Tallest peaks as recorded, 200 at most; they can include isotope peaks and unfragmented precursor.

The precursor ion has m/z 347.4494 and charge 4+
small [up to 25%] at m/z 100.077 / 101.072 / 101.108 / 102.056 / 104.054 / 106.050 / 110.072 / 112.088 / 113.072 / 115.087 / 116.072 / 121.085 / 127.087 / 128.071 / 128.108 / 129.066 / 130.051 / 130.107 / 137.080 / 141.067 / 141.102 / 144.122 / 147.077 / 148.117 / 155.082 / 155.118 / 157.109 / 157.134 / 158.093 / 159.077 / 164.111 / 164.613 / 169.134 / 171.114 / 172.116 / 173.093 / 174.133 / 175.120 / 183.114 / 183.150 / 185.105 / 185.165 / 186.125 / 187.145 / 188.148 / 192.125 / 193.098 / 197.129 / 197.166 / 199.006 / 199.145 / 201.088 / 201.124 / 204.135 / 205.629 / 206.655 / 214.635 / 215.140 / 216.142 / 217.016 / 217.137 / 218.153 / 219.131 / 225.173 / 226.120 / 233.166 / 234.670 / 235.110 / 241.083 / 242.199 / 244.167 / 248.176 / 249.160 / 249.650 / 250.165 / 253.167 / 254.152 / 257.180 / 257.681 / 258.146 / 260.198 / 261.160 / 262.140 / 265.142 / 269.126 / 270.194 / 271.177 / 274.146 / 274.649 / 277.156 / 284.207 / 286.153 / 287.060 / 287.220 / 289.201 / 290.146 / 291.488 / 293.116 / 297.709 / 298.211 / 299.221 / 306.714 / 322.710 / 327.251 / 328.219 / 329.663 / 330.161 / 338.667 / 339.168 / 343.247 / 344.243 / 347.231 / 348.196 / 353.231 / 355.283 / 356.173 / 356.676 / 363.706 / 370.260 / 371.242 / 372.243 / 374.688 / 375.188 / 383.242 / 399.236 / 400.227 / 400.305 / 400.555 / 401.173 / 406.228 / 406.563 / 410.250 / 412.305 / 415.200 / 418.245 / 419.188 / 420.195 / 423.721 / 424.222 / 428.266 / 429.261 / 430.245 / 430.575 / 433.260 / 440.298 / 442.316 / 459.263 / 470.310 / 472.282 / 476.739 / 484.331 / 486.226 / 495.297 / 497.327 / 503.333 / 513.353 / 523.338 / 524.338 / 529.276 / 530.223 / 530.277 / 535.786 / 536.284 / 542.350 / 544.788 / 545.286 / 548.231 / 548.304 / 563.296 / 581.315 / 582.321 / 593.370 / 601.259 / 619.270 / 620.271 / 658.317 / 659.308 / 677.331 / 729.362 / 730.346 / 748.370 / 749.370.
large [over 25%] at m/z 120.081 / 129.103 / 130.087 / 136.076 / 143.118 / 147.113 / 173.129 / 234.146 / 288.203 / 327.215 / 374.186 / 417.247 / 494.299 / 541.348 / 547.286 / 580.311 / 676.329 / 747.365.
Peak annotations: 147.113 y1+ +K; 262.140 y2+ +D; 418.245 y3+ +R; 547.286 y4+ +E; 274.146 y4++; 676.329 y5+ +E; 338.667 y5++; 747.365 y6+ +A; 374.186 y6++; 423.721 y7++ +V; 406.228 y10+++ +RLT; 171.114 b2+ +GI; 327.215 b3+ +R; 164.111 b3++; 440.298 b4+ +L; 541.348 b5+ +T; 271.177 b5++; 129.103 y1-H2O+; 130.087 y1-NH3+; 529.276 y4-H2O+; 265.142 y4-H2O++; 658.317 y5-H2O+; 659.308 y5-NH3+; 329.663 y5-H2O++; 729.362 y6-H2O+; 730.346 y6-NH3+; 523.338 b5-H2O+; 143.118 a2+; 299.221 a3+; 412.305 a4+; 513.353 a5+; 353.231 internal RLT-H2O; 371.242 internal RLT; 470.310 internal RLTV; 530.223 internal EERD; 101.108 imm(K); 102.056 imm(E); 112.088 imm(R-NH3); 130.107 y1-H2O+ 13C; 144.122 a2+ 13C; 148.117 y1+ 13C; 164.613 b3++ 13C; 172.116 b2+ 13C; 274.649 y4++ 13C; 328.219 b3+ 13C; 330.161 y5-H2O++ 13C; 339.168 y5++ 13C; 372.243 internal RLT 13C; 374.688 y6++ 13C; 375.188 y6++ 13C2; 406.563 y10+++ 13C; 424.222 y7++ 13C; 524.338 b5-H2O+ 13C; 530.277 y4-H2O+ 13C; 542.350 b5+ 13C; 677.331 y5+ 13C; 748.370 y6+ 13C; 749.370 y6+ 13C2
Best candidate: GIRLTVAEERDK
Certainty: 0.99
Elemental formula: C58H103N19O20
Calculated mass: 1385.7627 Da
Mass error: +4.2 ppm
Share of listed intensity explained: 43%
Cleavages seen: 10 of 11
Taxon: Homo sapiens
Stretches of unproven order: G1-I2

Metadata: The sample material stems from Homo sapiens. Experimental condition: material: colorectal tissue, microdissected cells (FFPE); clinical group: cancer. Enzymatic digestion was performed using trypsin. Spectra were acquired by HCD fragmentation.